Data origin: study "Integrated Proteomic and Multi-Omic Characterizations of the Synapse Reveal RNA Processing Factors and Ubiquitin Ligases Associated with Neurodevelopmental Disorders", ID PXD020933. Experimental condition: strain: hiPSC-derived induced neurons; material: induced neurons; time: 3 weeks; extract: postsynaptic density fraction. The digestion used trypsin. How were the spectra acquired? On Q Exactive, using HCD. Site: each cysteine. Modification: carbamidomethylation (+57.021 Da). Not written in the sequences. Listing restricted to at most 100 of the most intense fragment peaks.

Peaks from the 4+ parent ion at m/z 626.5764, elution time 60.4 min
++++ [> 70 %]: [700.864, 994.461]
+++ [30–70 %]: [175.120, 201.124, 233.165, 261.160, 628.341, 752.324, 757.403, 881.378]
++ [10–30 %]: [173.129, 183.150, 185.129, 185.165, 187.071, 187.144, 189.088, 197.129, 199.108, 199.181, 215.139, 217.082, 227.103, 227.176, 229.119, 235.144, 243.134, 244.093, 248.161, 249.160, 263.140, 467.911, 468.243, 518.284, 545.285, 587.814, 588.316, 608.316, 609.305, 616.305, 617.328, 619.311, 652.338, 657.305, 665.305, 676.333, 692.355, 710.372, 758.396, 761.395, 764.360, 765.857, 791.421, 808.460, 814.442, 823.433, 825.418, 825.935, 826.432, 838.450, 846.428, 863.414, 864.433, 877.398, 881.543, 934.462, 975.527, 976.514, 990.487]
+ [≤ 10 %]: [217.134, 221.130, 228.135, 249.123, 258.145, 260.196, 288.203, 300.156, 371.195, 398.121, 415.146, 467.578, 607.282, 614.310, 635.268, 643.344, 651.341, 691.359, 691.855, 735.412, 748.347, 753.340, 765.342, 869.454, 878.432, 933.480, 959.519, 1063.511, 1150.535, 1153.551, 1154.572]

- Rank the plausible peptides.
  IYGADDIELLPEAQHKAEVYTK [near certain, 99%]

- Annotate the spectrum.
  248.16 is y2 | 249.16 is a2 | 467.58 is y12^3+ | 587.81 is y10^2+ | 588.32 is y10^2+ isotope | 635.27 is b6 | 652.34 is y11^2+ | 691.86 is y12-H2O^2+ | 692.36 is y6-H2O | 700.86 is y12^2+ | 710.37 is y6 | 748.35 is b7 | 757.40 is y13^2+ | 869.45 is y15-H2O^2+ | 877.40 is b8 | 975.53 is y8 | 990.49 is b9

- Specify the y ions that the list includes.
  y2, y6, y8, y10, y11, y12 and y13.